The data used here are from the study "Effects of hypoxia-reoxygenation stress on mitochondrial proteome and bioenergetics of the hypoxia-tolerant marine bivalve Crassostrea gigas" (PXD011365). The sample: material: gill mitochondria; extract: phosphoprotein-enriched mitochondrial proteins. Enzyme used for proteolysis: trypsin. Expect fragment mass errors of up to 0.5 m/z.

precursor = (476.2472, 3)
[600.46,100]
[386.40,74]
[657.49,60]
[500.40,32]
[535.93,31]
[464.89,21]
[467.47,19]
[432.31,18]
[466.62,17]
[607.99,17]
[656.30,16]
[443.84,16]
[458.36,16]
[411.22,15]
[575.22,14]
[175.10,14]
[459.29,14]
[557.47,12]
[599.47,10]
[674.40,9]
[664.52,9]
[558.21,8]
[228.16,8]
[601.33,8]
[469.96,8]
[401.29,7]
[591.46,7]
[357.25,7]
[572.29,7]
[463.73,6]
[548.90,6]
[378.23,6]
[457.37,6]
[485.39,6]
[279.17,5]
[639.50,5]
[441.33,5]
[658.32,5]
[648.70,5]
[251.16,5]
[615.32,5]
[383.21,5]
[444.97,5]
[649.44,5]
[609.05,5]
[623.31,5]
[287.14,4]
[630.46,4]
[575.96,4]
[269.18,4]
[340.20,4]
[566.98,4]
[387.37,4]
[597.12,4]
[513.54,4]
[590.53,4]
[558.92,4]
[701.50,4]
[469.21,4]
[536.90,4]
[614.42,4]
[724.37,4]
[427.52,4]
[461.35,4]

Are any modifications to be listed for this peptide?
None.

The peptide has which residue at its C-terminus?
The residue is arginine (R).

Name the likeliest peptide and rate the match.
- INEAIDVRDPER, probability 0.99

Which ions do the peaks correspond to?
175.10 (y(1)), 228.16 (b(2)), 357.25 (b(3)), 383.21 (y(3)-H2O), 386.40 (y(6) 2+), 401.29 (y(3)), 411.22 (b(4)-NH3), 443.84 (y(7) 2+), 500.40 (y(8) 2+), 535.93 (y(9) 2+), 600.46 (y(10) 2+), 656.30 (b(6)), 657.49 (y(11) 2+)

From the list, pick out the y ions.
y1, y3, y6, y7, y8, y9, y10 and y11.

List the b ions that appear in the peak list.
b2, b3 and b6.